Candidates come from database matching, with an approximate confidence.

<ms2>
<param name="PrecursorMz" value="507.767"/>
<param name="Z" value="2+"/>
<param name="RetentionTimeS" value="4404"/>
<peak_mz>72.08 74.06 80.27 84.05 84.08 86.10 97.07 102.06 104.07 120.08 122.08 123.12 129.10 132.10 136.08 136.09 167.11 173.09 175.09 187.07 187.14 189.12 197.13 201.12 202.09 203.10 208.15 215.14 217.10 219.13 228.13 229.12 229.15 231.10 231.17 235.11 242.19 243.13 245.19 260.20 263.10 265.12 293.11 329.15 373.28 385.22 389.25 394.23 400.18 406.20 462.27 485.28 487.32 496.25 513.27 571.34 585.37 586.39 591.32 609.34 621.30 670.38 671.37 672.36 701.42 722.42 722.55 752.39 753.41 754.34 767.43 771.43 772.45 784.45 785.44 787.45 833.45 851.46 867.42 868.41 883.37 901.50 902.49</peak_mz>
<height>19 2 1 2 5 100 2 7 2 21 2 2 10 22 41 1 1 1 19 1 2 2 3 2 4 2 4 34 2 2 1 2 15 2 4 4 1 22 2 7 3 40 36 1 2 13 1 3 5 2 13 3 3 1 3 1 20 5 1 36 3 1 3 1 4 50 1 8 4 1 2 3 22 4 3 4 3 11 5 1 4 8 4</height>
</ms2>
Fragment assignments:
mz,ion
86.10,imm(L/I)
722.42,y6
136.08,imm(Y)
265.12,a2
609.34,y5
293.11,b2
132.10,y1
120.08,imm(F)
462.27,y4
851.46,y7
102.06,imm(E)
235.11,internal FS
833.45,y7-H2O
84.05,imm(E-H2O)
201.12,y2-H2O
406.20,b3
219.13,y2
217.10,internal FS-H2O
591.32,y5-H2O
Best hit: YEIFSRSL (prob. 0.99)
Modifications: none
Chemical formula: C47H71N11O14
Calculated monoisotopic mass: 1013.5182 Da
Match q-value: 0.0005
Observed mass: 1013.519 Da
Probably mixed in: LEADVNIKL [z=2] - b2 243.13, y2 260.20, y3 373.28, y4 487.32, y6 701.42, y7 772.45, y8 901.50

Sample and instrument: This one is from Homo sapiens. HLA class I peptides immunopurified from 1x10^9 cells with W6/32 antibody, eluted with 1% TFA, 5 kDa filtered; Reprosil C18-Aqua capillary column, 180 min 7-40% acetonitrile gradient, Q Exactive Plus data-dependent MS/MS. Sample details: strain: HMy2.C1R transfected with HLA-B*40:02; material: B lymphoblastoid cells; extract: HLA class I-bound peptides (W6/32 immunoaffinity, acid elution). No protease step here; the peptides were measured undigested. Frag. method: HCD.